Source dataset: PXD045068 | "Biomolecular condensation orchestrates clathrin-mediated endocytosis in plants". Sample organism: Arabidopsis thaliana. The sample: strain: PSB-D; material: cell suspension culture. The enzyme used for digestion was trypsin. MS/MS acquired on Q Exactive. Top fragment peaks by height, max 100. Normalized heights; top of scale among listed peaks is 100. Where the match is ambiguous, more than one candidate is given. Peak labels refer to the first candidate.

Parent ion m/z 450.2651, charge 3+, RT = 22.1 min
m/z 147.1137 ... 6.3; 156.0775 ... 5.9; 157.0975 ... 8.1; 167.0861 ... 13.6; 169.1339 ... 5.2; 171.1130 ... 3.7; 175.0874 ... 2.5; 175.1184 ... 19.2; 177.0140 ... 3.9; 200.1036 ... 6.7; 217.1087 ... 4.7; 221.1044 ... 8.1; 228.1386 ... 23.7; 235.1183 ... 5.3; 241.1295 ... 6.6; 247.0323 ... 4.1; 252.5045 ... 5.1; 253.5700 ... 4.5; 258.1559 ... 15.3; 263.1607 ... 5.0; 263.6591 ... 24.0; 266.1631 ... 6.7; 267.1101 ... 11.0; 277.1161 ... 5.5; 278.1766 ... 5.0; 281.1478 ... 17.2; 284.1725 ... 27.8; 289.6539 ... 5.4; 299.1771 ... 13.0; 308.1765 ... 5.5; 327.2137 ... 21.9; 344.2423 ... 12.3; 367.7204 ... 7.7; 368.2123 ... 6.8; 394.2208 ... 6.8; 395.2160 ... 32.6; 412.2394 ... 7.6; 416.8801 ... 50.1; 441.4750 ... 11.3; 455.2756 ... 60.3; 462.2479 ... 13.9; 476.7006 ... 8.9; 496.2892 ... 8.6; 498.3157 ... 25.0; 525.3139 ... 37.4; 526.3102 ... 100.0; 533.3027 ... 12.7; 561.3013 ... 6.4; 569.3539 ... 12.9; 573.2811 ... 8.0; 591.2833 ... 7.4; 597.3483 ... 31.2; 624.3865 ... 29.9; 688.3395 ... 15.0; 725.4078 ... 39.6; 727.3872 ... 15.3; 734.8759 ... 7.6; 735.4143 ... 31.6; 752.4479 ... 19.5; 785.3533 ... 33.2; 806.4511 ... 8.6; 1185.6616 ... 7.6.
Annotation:
147.1137: y1 +K
284.1725: y2 +H
525.3139: y4 +LQ
263.1607: y4^2
624.3865: y5 +V
752.4479: y6 +Q
412.2394: y7^2 +A
327.2137: b3 +RAV
455.2756: b4 +Q
228.1386: b4^2
526.3102: b5 +A
263.6591: b5^2
597.3483: b6 +A
299.1771: b6^2
725.4078: b7 +Q
266.1631: y2-18
394.2208: y3-18
735.4143: y6-17
368.2123: y6-17^2
806.4511: b8-18
1185.6616: b11-17
498.3157: a5
569.3539: a6
171.1130: internal AV
200.1036: internal QA
Interpretation: RAVQAAQVLQHK (99%)
Modifications: none; Molecular formula: C58H101N21O16; Theoretical neutral mass: 1347.7735 Da; Intensity explained: 58%; Cleavages seen: 8 of 11; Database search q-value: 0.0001; Observed mass: 1347.773 Da